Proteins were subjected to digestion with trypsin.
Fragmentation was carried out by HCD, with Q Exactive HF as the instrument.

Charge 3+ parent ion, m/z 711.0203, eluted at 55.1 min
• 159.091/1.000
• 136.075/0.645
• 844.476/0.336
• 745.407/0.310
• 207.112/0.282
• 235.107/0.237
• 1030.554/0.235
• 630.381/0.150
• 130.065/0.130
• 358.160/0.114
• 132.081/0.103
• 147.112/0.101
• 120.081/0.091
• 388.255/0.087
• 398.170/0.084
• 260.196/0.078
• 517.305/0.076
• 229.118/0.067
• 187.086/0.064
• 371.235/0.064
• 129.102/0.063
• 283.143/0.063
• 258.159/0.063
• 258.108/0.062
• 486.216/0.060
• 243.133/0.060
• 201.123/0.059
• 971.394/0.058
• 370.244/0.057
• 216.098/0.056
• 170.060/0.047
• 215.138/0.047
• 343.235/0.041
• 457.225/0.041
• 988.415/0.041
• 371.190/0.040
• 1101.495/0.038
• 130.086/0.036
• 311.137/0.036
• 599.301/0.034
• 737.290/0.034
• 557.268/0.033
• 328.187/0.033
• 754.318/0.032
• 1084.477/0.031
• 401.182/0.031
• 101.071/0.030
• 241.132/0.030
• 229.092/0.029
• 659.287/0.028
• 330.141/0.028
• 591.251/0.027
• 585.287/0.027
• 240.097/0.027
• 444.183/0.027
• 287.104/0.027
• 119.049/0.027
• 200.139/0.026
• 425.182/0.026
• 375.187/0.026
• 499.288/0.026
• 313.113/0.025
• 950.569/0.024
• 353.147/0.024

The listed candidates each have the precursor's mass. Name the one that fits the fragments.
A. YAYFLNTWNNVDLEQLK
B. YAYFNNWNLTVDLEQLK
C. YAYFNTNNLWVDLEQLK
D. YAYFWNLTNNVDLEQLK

C, sequence YAYFNTNNLWVDLEQLK. Ion types: b and y; matched: 9 for A, 10 for B, 12 for C and 9 for D.

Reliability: 0.99
Peaks accounted for: 159.091: imm(W), 136.075: imm(Y), 844.476: y7, 745.407: y6, 207.112: a2, 235.107: b2, 1030.554: y8, 630.381: y5, 358.160: internal-DLE, 147.112: y1, 120.081: imm(F), 388.255: y3, 398.170: b3, 260.196: y2, 229.118: internal-DL, 129.102: y1-H2O, 283.143: internal-YF-CO, 258.108: internal-EQ, 486.216: internal-DLEQ, 243.133: internal-LE, 201.123: internal-DL-CO, 971.394: b8-NH3, 370.244: y3-H2O, 216.098: internal-NT, 215.138: internal-LE-CO, 457.225: internal-VDLE, 988.415: b8, 371.190: internal-LEQ, 1101.495: b9, 130.086: y1-NH3, 311.137: internal-YF, 328.187: internal-VDL, 1084.477: b9-NH3, 401.182: internal-WVD, 101.071: imm(Q), 229.092: internal-NN, 659.287: b5, 330.141: internal-NTN, 240.097: internal-EQ-H2O, 444.183: internal-NTNN, 425.182: internal-YFN, 499.288: y4-H2O